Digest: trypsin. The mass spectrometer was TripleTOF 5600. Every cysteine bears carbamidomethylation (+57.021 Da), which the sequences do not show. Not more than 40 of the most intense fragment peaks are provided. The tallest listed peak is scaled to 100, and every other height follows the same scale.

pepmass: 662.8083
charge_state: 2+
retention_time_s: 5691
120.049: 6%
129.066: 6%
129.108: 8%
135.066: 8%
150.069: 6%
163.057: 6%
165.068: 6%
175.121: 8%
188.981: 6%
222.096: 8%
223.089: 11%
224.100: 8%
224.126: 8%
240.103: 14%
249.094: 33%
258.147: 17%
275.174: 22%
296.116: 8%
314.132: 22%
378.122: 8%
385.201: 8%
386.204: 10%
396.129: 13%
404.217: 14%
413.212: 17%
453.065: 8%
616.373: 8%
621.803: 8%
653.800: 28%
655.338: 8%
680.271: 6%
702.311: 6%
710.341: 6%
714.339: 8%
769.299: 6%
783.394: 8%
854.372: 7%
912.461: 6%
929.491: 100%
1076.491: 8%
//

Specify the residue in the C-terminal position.
Lysine, symbol K.

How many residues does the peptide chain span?
The peptide has 11 residues.

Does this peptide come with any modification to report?
Yes. Present: oxidation on M1 and oxidation on M3.

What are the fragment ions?
275.174 y2
404.217 y3
616.373 y5
249.094 b2
396.129 b3
258.147 y2-NH3
386.204 y3-H2O
378.122 b3-H2O
120.049 a1
655.338 PTDVIE internal

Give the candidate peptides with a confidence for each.
M(+15.99)TM(+15.99)PTDVIEQK, very high

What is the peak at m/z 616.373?
The peak at m/z 616.373 is y5: the last 5 residues (VIEQK), charge 1+.